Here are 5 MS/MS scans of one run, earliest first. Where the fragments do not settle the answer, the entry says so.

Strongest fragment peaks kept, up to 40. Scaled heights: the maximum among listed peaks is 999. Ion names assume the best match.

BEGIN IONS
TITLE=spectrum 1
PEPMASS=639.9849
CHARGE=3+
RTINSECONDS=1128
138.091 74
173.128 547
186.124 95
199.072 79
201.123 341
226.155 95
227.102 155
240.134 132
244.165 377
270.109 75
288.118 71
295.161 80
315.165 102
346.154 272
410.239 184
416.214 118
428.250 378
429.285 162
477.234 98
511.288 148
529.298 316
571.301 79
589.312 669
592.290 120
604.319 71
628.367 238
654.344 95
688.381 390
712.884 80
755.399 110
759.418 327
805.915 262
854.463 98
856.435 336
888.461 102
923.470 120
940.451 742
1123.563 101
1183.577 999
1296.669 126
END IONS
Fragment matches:
y2 244.165
y4 429.285
y5 589.312
y5++ 295.161
y6 688.381
y7 759.418
y8 888.461
b2 201.123
b6 628.367
y2-H2O 226.155
b3-H2O 240.134
a2 173.128
int TGE-H2O 270.109
int TGE 288.118
int GEK 315.165
int C[Carbamidomethyl]GK 346.154
int TGEK 416.214
int GEKL 428.250
Call: VTGEKLP[Oxidation]EC[Carbamidomethyl]EAVC[Carbamidomethyl]GKPK, 0.70

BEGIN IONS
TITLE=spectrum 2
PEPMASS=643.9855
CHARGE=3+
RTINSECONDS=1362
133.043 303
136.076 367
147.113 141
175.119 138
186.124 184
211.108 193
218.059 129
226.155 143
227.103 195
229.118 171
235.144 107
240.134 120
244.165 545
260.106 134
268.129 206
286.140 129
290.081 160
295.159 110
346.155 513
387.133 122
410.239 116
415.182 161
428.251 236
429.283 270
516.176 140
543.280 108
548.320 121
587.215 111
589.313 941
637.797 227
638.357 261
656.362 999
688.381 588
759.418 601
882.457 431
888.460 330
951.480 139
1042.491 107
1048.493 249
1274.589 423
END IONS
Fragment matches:
y1 147.113
y2 244.165
y4 429.283
y5 589.313
y5++ 295.159
y6 688.381
y7 759.418
y8 888.460
y9 1048.493
y11 1274.589
y11++ 637.797
b2 229.118
b3 286.140
b4 415.182
b5 543.280
b6 656.362
b8 882.457
b9 1042.491
y2-H2O 226.155
b2-H2O 211.108
b3-H2O 268.129
b6-H2O 638.357
int GK 186.124
int C[Carbamidomethyl]G 218.059
int PE 227.103
int VC[Carbamidomethyl] 260.106
int EC[Carbamidomethyl] 290.081
int C[Carbamidomethyl]GK 346.155
int PEC[Carbamidomethyl] 387.133
int GEKL 428.251
int PEC[Carbamidomethyl]E 516.176
int PEC[Carbamidomethyl]EA 587.215
imm. C(cam) 133.043
Call: [Formyl]-VTGEKLPEC[Carbamidomethyl]EAVC[Carbamidomethyl]GKPK, 0.90

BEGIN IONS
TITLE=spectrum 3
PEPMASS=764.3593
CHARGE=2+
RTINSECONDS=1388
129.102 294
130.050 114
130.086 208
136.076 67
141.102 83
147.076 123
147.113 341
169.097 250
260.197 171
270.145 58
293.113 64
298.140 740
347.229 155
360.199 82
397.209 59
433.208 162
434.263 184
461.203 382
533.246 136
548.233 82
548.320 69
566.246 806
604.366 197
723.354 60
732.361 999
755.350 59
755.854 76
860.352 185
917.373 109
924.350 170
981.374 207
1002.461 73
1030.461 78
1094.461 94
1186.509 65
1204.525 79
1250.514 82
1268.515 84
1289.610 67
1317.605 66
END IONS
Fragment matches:
y1 147.113
y2 260.197
y3 347.229
y4 434.263
y6 604.366
y7++ 360.199
b7 924.350
b8 981.374
b9 1094.461
b11 1268.515
y1-H2O 129.102
y1-NH3 130.086
b7-CH4SO 860.352
b8-CH4SO 917.373
b9-CH4SO 1030.461
b11-CH4SO 1204.525
b11-H2O 1250.514
b12-CH4SO 1317.605
precursor-CH4SO++ 732.361
precursor-H2O++ 755.350
precursor-NH3++ 755.854
Call: ARDW[Dioxidation]M[Oxidation]TDGISSLK, 0.80

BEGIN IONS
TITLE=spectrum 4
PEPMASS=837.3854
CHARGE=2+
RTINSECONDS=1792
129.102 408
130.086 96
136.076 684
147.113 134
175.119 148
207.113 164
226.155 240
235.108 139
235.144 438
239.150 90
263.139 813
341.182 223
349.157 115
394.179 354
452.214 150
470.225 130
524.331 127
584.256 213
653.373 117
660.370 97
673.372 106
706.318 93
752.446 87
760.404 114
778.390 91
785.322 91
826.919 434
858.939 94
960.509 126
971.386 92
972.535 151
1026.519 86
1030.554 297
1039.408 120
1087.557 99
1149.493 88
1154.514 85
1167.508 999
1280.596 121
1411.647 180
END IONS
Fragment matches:
y1 147.113
y6 785.322
y8 971.386
y10 1167.508
y10++ 584.256
y11 1280.596
y12++ 706.318
b2 263.139
b3 394.179
b10 1154.514
y1-H2O 129.102
y1-NH3 130.086
y10-H2O 1149.493
a2 235.144
imm. Y 136.076
Call: YVMLPVADQDNC[Carbamidomethyl]VK + a sodium ion in place of a proton (+21.982 Da) (site open), 0.90

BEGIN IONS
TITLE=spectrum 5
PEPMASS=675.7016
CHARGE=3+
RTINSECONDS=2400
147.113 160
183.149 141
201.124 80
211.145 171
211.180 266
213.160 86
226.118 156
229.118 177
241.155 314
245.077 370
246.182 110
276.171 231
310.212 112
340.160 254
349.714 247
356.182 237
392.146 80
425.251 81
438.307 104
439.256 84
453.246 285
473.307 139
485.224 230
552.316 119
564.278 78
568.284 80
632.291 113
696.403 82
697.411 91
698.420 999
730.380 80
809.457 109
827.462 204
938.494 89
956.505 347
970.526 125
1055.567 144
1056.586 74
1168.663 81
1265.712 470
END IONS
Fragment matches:
y1 147.113
y2 246.182
y4 473.307
y6 698.420
y6++ 349.714
y7 827.462
y8 956.505
y9 1055.567
y10 1168.663
y11 1265.712
y12++ 697.411
b2 241.155
b3 356.182
b4 485.224
b5 632.291
b8 970.526
y7-H2O 809.457
y8-H2O 938.494
a2 213.160
int PL-CO 183.149
int LD-CO 201.124
int PL 211.145
int PQ 226.118
int LD 229.118
int DE 245.077
int FK 276.171
int PLV 310.212
int PQN 340.160
int DEF 392.146
int KPLV 438.307
int PLVE 439.256
int PQNL 453.246
int PQNLV 552.316
Call: [Formyl]-VLDEFKPLVEEPQNLVK, 0.90

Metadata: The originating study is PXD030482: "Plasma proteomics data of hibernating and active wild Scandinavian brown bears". This sample is of Ursus arctos arctos origin. Sample details: material: blood plasma (EDTA); extract: 50K MWCO filter permeate. Enzyme used for proteolysis: trypsin. Acquisition details: instrument Q Exactive HF, fragmentation HCD.